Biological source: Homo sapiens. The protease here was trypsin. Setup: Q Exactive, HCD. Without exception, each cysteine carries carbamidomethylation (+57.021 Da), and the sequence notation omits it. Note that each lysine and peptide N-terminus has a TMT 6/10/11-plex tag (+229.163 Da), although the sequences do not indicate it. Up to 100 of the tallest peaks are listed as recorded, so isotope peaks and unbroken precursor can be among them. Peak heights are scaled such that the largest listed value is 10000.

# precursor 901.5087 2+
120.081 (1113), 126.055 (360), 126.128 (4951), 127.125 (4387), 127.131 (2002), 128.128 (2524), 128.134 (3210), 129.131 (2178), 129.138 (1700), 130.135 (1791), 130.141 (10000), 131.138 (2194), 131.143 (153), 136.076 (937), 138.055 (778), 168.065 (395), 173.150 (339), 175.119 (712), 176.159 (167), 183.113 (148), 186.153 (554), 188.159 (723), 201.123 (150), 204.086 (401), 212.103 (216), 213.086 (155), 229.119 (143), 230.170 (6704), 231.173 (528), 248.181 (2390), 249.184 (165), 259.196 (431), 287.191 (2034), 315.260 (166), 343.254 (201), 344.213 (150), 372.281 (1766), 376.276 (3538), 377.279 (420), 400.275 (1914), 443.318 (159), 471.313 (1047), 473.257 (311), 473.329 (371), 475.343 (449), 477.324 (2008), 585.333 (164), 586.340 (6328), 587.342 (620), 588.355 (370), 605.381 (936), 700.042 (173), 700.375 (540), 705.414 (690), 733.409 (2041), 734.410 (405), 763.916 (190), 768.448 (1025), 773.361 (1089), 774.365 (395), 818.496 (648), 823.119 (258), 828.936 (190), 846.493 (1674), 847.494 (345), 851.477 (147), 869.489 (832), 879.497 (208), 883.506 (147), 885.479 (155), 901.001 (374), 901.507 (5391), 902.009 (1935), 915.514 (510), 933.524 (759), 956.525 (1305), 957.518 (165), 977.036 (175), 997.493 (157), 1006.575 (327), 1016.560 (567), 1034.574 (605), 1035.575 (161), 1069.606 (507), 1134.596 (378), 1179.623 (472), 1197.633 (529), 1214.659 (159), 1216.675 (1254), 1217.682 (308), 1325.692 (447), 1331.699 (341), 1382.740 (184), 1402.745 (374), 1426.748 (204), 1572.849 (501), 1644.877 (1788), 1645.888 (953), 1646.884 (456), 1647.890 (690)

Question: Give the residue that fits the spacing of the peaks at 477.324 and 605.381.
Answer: A residue mass of 128.059, that of glutamine (Q), matches the observed gap of 128.057.

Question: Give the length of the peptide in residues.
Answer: 12 amino acid residues.

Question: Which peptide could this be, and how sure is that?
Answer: GIADFLSTYQTK
Certainty: 0.99

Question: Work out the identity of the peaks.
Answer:
y1: 376.276
y2: 477.324
y3: 605.381
y4: 768.448
y5: 869.489
y6: 956.525
y7: 1069.606
y8: 1216.675
y9: 1331.699
y10: 1402.745
b1: 287.191
b2: 400.275
b3: 471.313
b4: 586.340
b5: 733.409
b6: 846.493
b7: 933.524
b8: 1034.574
b9: 1197.633
b10: 1325.692
b11: 1426.748
y3-NH3: 588.355
y5-H2O: 851.477
b7-H2O: 915.514
b8-H2O: 1016.560
b9-H2O: 1179.623
a1: 259.196
a2: 372.281
a3: 443.318
a5: 705.414
a6: 818.496
a8: 1006.575
precursor++: 901.507
internal LS-H2O: 183.113
internal LS: 201.123
Imm-F: 120.081
Imm-Y: 136.076
cleaved tag: 230.170
tag reporter: 126.128
tag reporter: 127.125
tag reporter: 127.131
tag reporter: 128.128
tag reporter: 128.134
tag reporter: 129.131
tag reporter: 129.138
tag reporter: 130.135
tag reporter: 130.141
tag reporter: 131.138
tag reporter: 131.143
cleaved tag iso1: 231.173
y1 iso1: 377.279
b4 iso1: 587.342
b5 iso1: 734.410
b6 iso1: 847.494
precursor++ iso1: 902.009
b8 iso1: 1035.575
y8 iso1: 1217.682

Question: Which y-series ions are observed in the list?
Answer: y1, y2, y3, y4, y5, y6, y7, y8, y9 and y10.

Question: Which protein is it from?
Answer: Fibrinogen gamma chain (FGG, P02679), residues 50 to 61.

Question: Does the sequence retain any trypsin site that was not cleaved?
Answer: It has none.

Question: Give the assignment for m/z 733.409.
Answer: The ion observed at m/z 733.409 is b5. It represents the first 5 residues (GIADF), charge 1+.